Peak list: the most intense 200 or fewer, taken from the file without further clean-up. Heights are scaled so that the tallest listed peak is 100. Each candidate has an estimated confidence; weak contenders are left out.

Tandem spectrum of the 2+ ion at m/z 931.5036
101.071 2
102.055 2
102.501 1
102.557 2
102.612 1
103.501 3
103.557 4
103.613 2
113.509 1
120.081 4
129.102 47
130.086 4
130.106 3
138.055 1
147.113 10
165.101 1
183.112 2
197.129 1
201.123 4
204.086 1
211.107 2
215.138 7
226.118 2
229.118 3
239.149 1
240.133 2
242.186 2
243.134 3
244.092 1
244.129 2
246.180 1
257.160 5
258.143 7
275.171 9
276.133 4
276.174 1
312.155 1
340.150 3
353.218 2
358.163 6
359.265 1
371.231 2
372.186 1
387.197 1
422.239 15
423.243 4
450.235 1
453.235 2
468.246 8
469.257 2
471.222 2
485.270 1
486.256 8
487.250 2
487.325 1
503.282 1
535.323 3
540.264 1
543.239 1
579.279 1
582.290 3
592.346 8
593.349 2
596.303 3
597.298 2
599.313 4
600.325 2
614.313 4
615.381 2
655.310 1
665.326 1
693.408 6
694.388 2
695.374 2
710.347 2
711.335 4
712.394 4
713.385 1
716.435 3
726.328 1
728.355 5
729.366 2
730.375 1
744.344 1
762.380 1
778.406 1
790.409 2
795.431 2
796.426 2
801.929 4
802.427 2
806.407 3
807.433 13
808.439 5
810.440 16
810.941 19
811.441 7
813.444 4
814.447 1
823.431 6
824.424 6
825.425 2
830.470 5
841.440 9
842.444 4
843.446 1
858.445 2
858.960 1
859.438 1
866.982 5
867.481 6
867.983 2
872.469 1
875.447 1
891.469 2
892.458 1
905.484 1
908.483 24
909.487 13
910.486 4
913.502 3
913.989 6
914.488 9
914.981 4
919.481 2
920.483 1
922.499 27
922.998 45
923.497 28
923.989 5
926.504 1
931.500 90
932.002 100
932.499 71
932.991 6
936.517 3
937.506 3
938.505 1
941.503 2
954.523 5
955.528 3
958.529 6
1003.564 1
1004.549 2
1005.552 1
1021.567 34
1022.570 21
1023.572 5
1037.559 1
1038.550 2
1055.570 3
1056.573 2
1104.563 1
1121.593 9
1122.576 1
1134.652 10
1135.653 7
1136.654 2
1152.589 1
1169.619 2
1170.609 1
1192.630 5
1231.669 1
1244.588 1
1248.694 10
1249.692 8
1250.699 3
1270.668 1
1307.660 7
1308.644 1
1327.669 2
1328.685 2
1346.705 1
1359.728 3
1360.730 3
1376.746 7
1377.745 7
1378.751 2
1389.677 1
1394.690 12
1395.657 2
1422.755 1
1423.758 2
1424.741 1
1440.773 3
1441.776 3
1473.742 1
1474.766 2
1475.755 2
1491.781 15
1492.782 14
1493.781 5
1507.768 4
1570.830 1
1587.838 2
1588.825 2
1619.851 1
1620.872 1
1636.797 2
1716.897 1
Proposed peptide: ELKDQNILTNTGLFQK
Conf.: confident
Formula: C82H136N22O27 | Backbone bonds with an ion: 15 of 15 | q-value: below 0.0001 | Neutral mass: 1860.993 Da | Order not fixed by the main ion series: none
Matched peaks: y1 = 147.113; y2 = 275.171; y3 = 422.239; y4 = 535.323; y5 = 592.346; y7 = 807.433; y8 = 908.483; y9 = 1021.567; y10 = 1134.652; y11 = 1248.694; y12 = 1376.746; y13 = 1491.781; y14^2 = 810.440; y15^2 = 866.982; b2 = 243.134; b3 = 371.231; b4 = 486.256; b5 = 614.313; b6 = 728.355; b7 = 841.440; b8 = 954.523; b9 = 1055.570; b10 = 1169.619; b11 = 1270.668; b13 = 1440.773; b14 = 1587.838; b15^2 = 858.445; y1-18 = 129.102; y1-17 = 130.086; y2-18 = 257.160; y2-17 = 258.143; y7-17 = 790.409; y9-18 = 1003.564; y9-17 = 1004.549; y11-17 = 1231.669; y12-17 = 1359.728; y14-17^2 = 801.929; b3-18 = 353.218; b4-18 = 468.246; b5-18 = 596.303; b6-18 = 710.347; b6-17 = 711.335; b7-18 = 823.431; b8-18 = 936.517; b8-17 = 937.506; b8-17^2 = 469.257; b9-18 = 1037.559; b9-17 = 1038.550; b10-17 = 1152.589; b13-18 = 1422.755; a1 = 102.055; a2 = 215.138; a7 = 813.444; precursor-18^2 = 922.499; precursor-17^2 = 922.998; precursor^2 = 931.500; internal LK = 242.186; internal DQ = 244.092; internal KD = 244.129; internal FQ = 276.133; internal KDQ = 372.186; internal DQNI = 471.222; internal LKDQ = 485.270; immonium Q = 101.071; immonium F = 120.081; y1-18 iso1 = 130.106; y2 iso1 = 276.174; y3 iso1 = 423.243; y5 iso1 = 593.349; y14-17^2 iso1 = 802.427; y7 iso1 = 808.439; y14^2 iso1 = 810.941; y14^2 iso2 = 811.441; a7 iso1 = 814.447; b7 iso1 = 842.444; b7 iso2 = 843.446; y15^2 iso1 = 867.481; y15^2 iso2 = 867.983; y8 iso1 = 909.487; y8 iso2 = 910.486; precursor-17^2 iso1 = 923.497; precursor^2 iso1 = 932.002; precursor^2 iso2 = 932.499; b8-17 iso1 = 938.505; b8 iso1 = 955.528; y9-17 iso1 = 1005.552; y9 iso1 = 1022.570; y9 iso2 = 1023.572; b9 iso1 = 1056.573; y10 iso1 = 1135.653; y10 iso2 = 1136.654; y11 iso1 = 1249.692; y11 iso2 = 1250.699; y12-17 iso1 = 1360.730; y12 iso1 = 1377.745; y12 iso2 = 1378.751; b13-18 iso1 = 1423.758; b13 iso1 = 1441.776; y13 iso1 = 1492.782; y13 iso2 = 1493.781

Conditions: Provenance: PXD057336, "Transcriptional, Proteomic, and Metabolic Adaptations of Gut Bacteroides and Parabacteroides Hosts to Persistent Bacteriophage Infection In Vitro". The proteins underwent trypsin digestion. MS instrument: Orbitrap Exploris 480 | fragmentation: HCD.